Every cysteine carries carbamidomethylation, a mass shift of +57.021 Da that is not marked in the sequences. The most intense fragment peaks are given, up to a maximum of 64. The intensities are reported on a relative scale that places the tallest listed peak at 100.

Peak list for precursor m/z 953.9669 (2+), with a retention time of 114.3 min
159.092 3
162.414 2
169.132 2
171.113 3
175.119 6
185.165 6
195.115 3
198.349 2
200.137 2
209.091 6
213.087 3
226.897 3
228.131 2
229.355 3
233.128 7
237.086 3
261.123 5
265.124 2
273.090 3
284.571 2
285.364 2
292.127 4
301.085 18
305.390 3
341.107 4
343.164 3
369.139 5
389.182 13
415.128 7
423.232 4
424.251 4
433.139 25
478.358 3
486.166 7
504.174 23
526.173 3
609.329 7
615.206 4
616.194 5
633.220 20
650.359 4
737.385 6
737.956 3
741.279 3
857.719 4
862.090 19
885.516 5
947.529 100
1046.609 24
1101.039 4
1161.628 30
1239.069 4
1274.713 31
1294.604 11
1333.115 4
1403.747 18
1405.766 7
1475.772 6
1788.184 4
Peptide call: (+42.01)-M(+15.99)ENAELDVPIQSVFTR [almost certain]
Chemical formula: C82H131N21O29S; Precursor mass error: +2.6 ppm; Explained intensity: 65%; Bond coverage: 10 of 15; Protein: Thrombospondin-1 (THBS1, P07996); Position in protein: 174-189; Taxon: Homo sapiens; Precursor neutral mass: 1905.919 Da
Annotation: y1 at 175.119, b2-H2O at 301.085, b3-CH4SO at 369.139, b3-H2O at 415.128, y3 at 423.232, b3 at 433.139, b4-H2O at 486.166, b4 at 504.174, y5 at 609.329, b5-H2O at 615.206, b5-NH3 at 616.194, b5 at 633.220, y6 at 737.385, y8 at 947.529, y9 at 1046.609, y10 at 1161.628, y11 at 1274.713, y12 at 1403.747

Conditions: The sample was sourced from Homo sapiens. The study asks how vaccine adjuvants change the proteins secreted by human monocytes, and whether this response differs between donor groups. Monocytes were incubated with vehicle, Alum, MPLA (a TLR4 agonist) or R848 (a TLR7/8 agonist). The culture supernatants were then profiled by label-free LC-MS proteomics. Experimental condition: material: monocyte culture supernatant (secretome); method: SDS-PAGE in-gel digest, nanoLC-MS/MS Q Exactive HCD, label-free. Digestion enzyme: trypsin. Fragmentation technique: HCD.